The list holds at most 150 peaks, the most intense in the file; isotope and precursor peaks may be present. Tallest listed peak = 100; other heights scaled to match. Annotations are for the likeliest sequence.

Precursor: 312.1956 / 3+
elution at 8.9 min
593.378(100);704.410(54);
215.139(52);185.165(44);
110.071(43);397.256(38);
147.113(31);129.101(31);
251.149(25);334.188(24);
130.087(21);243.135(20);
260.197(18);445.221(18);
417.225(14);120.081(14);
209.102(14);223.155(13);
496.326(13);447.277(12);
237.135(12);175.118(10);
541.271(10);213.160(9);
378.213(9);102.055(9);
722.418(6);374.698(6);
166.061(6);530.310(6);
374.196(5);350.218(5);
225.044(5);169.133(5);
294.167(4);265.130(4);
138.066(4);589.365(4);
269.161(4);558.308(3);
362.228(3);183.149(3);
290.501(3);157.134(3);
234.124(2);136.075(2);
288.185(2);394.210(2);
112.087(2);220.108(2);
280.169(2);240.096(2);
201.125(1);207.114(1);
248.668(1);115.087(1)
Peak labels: 147.11 [y1], 260.20 [y2], 397.26 [y3], 496.33 [y4], 248.67 [y4^2], 593.38 [y5], 722.42 [y6], 213.16 [b2], 129.10 [y1-H2O], 130.09 [y1-NH3], 704.41 [y6-H2O], 185.17 [a2], 215.14 [int(IE-CO)], 223.16 [int(HI-CO)], 237.14 [int(VH)], 243.14 [int(IE)], 251.15 [int(HI)], 334.19 [int(PVH)], 350.22 [int(VHI)], 102.06 [imm(E)], 110.07 [imm(H)]
First choice: VIEPVHIK (prob. 0.99)
Mods: none
Formula: C44H75N11O11
Monoisotopic mass: 933.5648 Da
Precursor mass error: +0.2 ppm
Backbone bonds with an ion: 6 of 7
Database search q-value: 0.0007
Neutral mass: 933.565 Da
Residues the ladder does not order: V1-I2

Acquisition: The peptides result from digestion with trypsin.